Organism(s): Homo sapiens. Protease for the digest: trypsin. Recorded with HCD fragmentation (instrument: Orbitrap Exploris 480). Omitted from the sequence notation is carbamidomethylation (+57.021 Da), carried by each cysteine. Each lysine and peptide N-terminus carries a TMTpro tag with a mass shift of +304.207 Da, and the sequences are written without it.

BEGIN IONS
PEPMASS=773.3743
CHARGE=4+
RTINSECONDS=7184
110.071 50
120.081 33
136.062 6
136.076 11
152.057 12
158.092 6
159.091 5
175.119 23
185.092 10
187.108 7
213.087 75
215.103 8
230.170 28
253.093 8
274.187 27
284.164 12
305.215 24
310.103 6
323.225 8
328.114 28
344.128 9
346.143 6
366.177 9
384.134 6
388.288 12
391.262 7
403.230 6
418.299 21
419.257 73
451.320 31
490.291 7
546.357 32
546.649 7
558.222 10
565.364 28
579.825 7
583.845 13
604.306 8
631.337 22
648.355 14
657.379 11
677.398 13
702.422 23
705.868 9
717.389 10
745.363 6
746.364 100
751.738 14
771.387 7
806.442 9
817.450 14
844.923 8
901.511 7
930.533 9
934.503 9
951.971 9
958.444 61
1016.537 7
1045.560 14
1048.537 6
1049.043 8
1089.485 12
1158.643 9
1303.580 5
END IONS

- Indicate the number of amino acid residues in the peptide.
  The peptide has 21 residues.

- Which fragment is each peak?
  y1 = 451.320, y2 = 565.364, y3 = 702.422, y4 = 817.450, y5 = 930.533, y6 = 1045.560, y7 = 1158.643, y7++ = 579.825, y8++ = 648.355, y9++ = 705.868, y10++ = 771.387, y11++ = 844.923, y13++ = 951.971, b1 = 419.257, b3 = 631.337, b4 = 746.364, b6 = 958.444, b7 = 1089.485, b9 = 1303.580, a1 = 391.262, internal PD-CO = 185.092, internal VD-CO = 187.108, internal PD = 213.087, internal VD = 215.103, internal DH = 253.093, internal PDD = 328.114, internal PDM = 344.128, internal DMV = 346.143, internal DHL = 366.177, internal MDH = 384.134, internal PDMVD = 558.222, H immonium = 110.071, F immonium = 120.081, intact tag = 305.215

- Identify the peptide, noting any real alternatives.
  1. NPDDPDMVDVFMDHLDIDHNK (prob. 99%)

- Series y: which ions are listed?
  y1, y2, y3, y4, y5, y6, y7, y8, y9, y10, y11 and y13.

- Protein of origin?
  Filaggrin (FLG, P20930), residues 47 to 67.